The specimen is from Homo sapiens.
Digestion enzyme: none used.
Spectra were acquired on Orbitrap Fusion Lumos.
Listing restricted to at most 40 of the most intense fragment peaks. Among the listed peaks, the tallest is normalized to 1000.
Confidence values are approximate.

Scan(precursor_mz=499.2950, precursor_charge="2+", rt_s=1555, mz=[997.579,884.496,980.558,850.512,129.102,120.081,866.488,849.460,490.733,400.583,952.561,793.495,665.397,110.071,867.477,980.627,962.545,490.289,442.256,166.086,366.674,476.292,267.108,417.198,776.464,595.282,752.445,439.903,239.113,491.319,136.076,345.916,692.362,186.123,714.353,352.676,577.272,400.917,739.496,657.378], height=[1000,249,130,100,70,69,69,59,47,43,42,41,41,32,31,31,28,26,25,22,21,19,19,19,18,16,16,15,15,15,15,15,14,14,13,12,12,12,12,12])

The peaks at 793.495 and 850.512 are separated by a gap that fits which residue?
Spacing 57.017 -> glycine (G), residue mass 57.021.

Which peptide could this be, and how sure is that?
FGKKKYNL
P(correct): 99%

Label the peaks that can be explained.
665.397 y(5), 793.495 y(6), 850.512 y(7), 752.445 b(6), 866.488 b(7), 776.464 y(6)-NH3, 849.460 b(7)-NH3, 490.289 p-H2O++, 997.579 p, 120.081 imm F, 136.076 imm Y

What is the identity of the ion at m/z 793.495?
The ion at m/z 793.495 is y(6), corresponding to the last 6 residues (KKKYNL), charge 1+.

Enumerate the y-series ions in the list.
y5, y6 and y7.

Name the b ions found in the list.
b6 and b7.